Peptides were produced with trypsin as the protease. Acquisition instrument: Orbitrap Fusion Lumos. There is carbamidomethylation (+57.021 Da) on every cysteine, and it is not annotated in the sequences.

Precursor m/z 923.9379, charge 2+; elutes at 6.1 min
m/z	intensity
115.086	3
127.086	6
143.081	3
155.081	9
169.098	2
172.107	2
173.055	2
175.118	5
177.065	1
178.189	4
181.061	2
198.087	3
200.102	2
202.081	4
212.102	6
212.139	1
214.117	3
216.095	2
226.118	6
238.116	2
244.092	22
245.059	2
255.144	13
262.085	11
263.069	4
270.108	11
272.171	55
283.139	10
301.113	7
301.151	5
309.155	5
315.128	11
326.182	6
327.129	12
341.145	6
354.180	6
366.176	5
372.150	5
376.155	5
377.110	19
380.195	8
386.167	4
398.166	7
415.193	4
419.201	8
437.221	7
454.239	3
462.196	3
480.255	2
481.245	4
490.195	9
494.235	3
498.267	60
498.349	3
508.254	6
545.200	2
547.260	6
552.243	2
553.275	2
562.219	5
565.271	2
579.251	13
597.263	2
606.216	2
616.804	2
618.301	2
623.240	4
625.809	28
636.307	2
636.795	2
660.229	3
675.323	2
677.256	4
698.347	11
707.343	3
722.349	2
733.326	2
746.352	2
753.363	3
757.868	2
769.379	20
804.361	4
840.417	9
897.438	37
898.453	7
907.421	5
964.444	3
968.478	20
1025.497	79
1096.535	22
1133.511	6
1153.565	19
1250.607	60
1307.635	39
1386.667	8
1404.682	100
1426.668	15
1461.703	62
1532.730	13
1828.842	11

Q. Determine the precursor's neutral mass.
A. The m/z less the proton mass (1.00728), all multiplied by 2, is 1845.861 Da.

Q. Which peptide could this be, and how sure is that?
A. GDAAAGPGPGAGAGAAAEPEPR
P(correct): 0.99

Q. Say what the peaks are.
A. internal-AA-CO = 115.086, internal-GP-CO = 127.086, internal-AA = 143.081, internal-GP = 155.081, b2 = 173.055, y1 = 175.118, internal-AAG = 200.102, internal-GPG = 212.102, internal-AAA = 214.117, a3 = 216.095, internal-AGP = 226.118, b3 = 244.092, y2-NH3 = 255.144, y2 = 272.171, internal-AGPG = 283.139, internal-GPGP = 309.155, b4 = 315.128, internal-PGPGA = 380.195, b5 = 386.167, y4-H2O = 480.255, y4 = 498.267, b8-H2O = 579.251, b8 = 597.263, y14-H2O²⁺ = 616.804, y14²⁺ = 625.809, y6 = 698.347, y17-H2O²⁺ = 722.349, b10-H2O = 733.326, y18-H2O²⁺ = 757.868, y7 = 769.379, b11-H2O = 804.361, y8 = 840.417, y9 = 897.438, y10 = 968.478, y11 = 1025.497, y12 = 1096.535, y13 = 1153.565, y14 = 1250.607, y15 = 1307.635, y16-H2O = 1386.667, y16 = 1404.682, y17 = 1461.703, y18 = 1532.730

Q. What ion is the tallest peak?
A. m/z 1404.682: y16, the last 16 residues (PGPGAGAGAAAEPEPR), charge 1+.

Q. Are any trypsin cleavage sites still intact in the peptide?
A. None.

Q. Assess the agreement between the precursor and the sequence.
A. m/z (calc) = 923.9376; error = +0.4 ppm.

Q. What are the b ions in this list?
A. b2, b3, b4, b5 and b8.